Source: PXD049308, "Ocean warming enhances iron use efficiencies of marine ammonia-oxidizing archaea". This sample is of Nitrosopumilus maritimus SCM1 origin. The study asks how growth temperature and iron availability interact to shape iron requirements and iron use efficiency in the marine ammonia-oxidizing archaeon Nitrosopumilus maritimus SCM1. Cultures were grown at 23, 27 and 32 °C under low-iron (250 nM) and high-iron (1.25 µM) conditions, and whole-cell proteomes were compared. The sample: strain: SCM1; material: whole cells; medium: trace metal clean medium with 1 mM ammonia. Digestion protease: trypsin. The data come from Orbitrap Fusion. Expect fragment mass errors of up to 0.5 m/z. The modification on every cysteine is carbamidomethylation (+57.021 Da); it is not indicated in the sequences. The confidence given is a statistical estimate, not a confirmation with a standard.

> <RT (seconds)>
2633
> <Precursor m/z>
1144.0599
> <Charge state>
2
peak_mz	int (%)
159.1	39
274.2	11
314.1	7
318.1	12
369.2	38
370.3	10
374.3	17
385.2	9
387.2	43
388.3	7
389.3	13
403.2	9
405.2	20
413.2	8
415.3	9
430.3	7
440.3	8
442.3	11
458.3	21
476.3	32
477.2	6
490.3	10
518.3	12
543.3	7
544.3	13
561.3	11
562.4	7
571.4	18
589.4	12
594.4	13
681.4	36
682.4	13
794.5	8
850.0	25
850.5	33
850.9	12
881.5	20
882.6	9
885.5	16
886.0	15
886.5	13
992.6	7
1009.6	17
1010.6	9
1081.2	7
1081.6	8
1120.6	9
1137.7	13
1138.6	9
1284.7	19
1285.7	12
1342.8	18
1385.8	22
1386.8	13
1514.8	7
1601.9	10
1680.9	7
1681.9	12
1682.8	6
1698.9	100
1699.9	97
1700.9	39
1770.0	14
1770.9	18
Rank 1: LSWMAPSETFQQSISGYNIK
Certainty: 0.99
Mods: none
Theoretical neutral mass: 2286.0991 Da
Precursor mass error: +2.7 ppm
Share of listed intensity explained: 68%
Bonds covered: 14 of 19
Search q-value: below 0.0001
Protein: Fibronectin type III domain protein (Nmar_1047, A9A3L1)
Location: 468-487
Taxon: Nitrosopumilus maritimus
Order taken from the database: L1-W3, G16-Y17, N18-K20
What each peak is:
- y3, 374.3
- y5, 594.4
- y6, 681.4
- y7, 794.5
- y8, 881.5
- y9, 1009.6
- y10, 1137.7
- y11, 1284.7
- y12, 1385.8
- y13, 1514.8
- y14, 1601.9
- y15, 1698.9
- y15^2+, 850.0
- y16, 1770.0
- b3, 387.2
- b4, 518.3
- b5, 589.4
- y9-NH3, 992.6
- y10-NH3, 1120.6
- y15-H2O, 1680.9
- y15-NH3, 1681.9
- b3-H2O, 369.2
- b5-H2O, 571.4
- a4, 490.3
- a5, 561.3
- y16^2+ or b8-NH3, 885.5
- Imm-W, 159.1
- b3-H2O 13C, 370.3
- b3 13C, 388.3
- y6 13C, 682.4
- y8 13C, 882.6
- y9 13C, 1010.6
- y10 13C, 1138.6
- y11 13C, 1285.7
- y12 13C, 1386.8
- y15-NH3 13C, 1682.8
- y15 13C, 1699.9
- y16 13C, 1770.9